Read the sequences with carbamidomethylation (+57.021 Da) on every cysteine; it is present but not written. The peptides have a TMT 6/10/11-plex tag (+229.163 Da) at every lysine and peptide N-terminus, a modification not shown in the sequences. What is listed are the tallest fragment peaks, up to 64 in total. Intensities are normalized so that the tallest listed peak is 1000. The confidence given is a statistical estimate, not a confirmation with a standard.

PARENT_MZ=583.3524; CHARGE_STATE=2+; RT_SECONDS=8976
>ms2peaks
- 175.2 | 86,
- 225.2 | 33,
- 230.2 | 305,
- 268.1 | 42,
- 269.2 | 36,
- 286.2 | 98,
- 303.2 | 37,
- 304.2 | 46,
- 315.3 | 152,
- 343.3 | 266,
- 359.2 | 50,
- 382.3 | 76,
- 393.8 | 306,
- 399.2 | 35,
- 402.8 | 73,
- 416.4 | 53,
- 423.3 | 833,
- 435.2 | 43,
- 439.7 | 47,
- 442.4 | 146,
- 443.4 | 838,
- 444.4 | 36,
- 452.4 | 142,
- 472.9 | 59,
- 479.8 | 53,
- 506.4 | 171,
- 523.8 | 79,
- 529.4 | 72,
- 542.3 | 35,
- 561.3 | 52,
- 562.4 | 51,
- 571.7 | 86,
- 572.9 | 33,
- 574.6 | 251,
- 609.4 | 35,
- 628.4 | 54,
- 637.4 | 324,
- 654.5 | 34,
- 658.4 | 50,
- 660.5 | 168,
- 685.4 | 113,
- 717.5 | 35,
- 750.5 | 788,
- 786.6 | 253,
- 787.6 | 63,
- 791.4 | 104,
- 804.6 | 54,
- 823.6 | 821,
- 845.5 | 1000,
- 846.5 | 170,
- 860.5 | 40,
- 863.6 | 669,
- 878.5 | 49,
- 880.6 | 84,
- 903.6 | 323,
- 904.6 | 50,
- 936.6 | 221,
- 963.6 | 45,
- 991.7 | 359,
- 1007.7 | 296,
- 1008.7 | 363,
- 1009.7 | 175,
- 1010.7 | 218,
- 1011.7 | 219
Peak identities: 175.2 (y(1) +R) | 303.2 (y(2) +Q) | 416.4 (y(3) +L) | 529.4 (y(4) +L) | 660.5 (y(5) +M) | 823.6 (y(6) +Y) | 343.3 (b(1) +I) | 506.4 (b(2) +Y) | 637.4 (b(3) +M) | 750.5 (b(4) +L) | 863.6 (b(5) +L) | 991.7 (b(6) +Q) | 286.2 (y(2)-NH3) | 399.2 (y(3)-NH3) | 845.5 (b(5)-H2O) | 315.3 (a(1)) | 609.4 (a(3)) | 963.6 (a(6)) | 574.6 (p-H2O^2) | 846.5 (b(5)-H2O M+1)
Possible identities:
1) IYMLLQR	99%
Molecular formula: C51[13C]4H93N12[15N]O12S | Theoretical neutral mass: 1164.6892 Da | Precursor mass error: +0.9 ppm | Cleavages seen: 6 of 6 | Protein match: Nucleoporin NUP188 (NUP188, Q5SRE5) | Measured neutral mass: 1164.690 Da

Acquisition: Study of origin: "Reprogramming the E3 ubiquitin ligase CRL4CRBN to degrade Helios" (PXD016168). Sample source (organism): Homo sapiens. Recorded for this sample: run type: fraction series; strain: Jurkat; material: cells; health: T-cell acute lymphoblastic leukemia cell line; time: 4 hours; tmt channels: vehicle (DMSO) x3, ALV1 1 µM, ALV2 1 µM; fraction: 20. Digestion of the proteins employed trypsin. How were the spectra acquired? On Orbitrap Fusion Lumos, using CID. Low-resolution MS/MS; allow 0.5 m/z on fragment masses.